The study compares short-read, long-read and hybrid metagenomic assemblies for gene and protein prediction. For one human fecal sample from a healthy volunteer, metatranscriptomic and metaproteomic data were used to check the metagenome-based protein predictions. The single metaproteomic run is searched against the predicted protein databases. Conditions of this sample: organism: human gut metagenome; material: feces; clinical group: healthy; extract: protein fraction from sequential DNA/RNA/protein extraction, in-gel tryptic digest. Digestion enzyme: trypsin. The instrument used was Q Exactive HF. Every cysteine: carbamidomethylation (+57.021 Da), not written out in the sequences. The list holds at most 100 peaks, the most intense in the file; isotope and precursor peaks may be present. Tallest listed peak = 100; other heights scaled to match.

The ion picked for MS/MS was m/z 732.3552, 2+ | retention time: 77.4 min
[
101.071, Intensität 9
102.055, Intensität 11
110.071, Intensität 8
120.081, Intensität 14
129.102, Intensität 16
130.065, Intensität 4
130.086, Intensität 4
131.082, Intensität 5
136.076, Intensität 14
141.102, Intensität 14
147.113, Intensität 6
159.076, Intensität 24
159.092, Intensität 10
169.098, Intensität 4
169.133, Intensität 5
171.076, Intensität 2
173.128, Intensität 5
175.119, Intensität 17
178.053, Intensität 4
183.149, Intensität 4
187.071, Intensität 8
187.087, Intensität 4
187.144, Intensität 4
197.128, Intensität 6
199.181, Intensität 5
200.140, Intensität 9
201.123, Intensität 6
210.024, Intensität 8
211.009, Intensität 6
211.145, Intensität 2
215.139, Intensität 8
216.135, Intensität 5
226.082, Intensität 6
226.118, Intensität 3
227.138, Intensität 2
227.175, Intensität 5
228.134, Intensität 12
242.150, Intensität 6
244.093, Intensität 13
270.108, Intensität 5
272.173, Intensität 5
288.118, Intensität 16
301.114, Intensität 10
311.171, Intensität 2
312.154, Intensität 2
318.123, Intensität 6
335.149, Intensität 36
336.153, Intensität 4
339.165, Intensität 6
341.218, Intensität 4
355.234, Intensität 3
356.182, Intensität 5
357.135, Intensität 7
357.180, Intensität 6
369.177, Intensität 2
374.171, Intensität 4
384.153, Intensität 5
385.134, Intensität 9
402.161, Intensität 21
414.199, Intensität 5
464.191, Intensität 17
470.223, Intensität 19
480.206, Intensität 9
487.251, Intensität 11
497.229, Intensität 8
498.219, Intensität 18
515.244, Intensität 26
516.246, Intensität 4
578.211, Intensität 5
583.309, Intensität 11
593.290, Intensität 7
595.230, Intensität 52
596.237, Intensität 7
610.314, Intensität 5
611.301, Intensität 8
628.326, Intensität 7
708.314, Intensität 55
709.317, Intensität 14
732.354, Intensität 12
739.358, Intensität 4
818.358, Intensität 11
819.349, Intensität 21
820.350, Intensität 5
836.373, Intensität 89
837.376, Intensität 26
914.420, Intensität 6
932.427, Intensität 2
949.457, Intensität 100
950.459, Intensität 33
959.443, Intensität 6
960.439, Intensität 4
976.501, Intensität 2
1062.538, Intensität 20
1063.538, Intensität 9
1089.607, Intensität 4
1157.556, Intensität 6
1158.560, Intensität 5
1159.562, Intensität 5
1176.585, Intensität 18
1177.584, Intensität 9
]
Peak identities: y_1+ at 175.119, y_2+ at 335.149, y_3+ at 464.191, y_4+ at 595.230, y_5+ at 708.314, y_6+ at 836.373, y_7+ at 949.457, y_8+ at 1062.538, y_9+ at 1176.585, b_2+ at 159.076, b_3+ at 288.118, b_4+ at 402.161, b_5+ at 515.244, b_6+ at 628.326, y_2-NH3+ at 318.123, y_4-NH3+ at 578.211, y_6-H2O+ at 818.358, y_6-NH3+ at 819.349, y_7-NH3+ at 932.427, y_9-NH3+ at 1159.562, b_3-H2O+ at 270.108, b_4-H2O+ at 384.153, b_4-NH3+ at 385.134, b_5-H2O+ at 497.229, b_5-NH3+ at 498.219, b_6-H2O+ at 610.314, b_6-NH3+ at 611.301, b_7-NH3+ at 739.358, a_2+ at 131.082, a_5+ at 487.251, precursor++ at 732.354, int. GE at 187.071, int. LL-CO at 199.181, int. NL-CO at 200.140, int. EN-H2O at 226.082, int. LL at 227.175, int. NL at 228.134, int. LQ at 242.150, int. EN at 244.093, int. GEN at 301.114, int. NLL at 341.218, int. LLQ at 355.234, int. IME at 374.171, int. GENL at 414.199, immonium Q at 101.071, immonium E at 102.055, y_2+ M+1 at 336.153, b_5+ M+1 at 516.246, y_4+ M+1 at 596.237, y_5+ M+1 at 709.317, y_6-NH3+ M+1 at 820.350, y_6+ M+1 at 837.376, y_7+ M+1 at 950.459, y_8+ M+1 at 1063.538, y_9+ M+1 at 1177.584
Ranked matches: {"TGENLLQIMECR": 0.99}
Elemental formula: C59H102N18O21S2 | Theoretical neutral mass: 1462.6908 Da | Mass error: +3.4 ppm | Explained intensity: 75% | Bond coverage: 10 of 11 | Order not fixed by the main ion series: T1-G2